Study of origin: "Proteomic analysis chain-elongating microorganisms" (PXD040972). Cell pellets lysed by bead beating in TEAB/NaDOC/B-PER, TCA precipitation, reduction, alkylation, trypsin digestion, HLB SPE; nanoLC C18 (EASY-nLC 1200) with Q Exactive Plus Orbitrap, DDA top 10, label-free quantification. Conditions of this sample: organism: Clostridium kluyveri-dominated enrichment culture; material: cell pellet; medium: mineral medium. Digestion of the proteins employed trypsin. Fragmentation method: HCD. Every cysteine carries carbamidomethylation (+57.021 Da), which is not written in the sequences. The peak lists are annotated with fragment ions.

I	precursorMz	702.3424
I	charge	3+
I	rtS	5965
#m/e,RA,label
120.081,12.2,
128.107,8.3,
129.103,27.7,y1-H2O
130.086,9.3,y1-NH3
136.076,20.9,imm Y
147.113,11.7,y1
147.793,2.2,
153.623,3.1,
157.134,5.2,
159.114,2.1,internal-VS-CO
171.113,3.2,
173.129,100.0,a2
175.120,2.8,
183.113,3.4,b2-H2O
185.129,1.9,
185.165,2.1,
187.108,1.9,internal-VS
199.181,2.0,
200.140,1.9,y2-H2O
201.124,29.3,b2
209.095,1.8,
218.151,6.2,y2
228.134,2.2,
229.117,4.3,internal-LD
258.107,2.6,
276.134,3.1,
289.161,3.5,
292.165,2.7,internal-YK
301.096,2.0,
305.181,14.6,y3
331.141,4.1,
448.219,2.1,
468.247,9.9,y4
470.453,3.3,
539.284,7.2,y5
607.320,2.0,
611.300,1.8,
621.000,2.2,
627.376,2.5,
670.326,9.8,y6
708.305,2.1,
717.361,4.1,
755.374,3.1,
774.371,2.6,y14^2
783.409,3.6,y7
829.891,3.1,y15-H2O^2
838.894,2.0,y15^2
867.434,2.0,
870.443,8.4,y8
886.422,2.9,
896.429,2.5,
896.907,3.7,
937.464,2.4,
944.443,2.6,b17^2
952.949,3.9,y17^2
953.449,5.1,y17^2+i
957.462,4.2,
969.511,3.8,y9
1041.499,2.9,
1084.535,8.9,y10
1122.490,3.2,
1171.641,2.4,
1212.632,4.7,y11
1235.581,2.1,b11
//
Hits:
1) SILDEN[Deamidated]GYKDVSIMAYSAK [85%]
Modified residues: deamidation on N6
Formula: C92H145N21O33S
Mass error: +0.9 ppm
Explained intensity: 74%
Bond coverage: 14 of 18
Observed mass: 2104.005 Da
Order not fixed by the main ion series: S1-I2, L3-D4, N6-Y8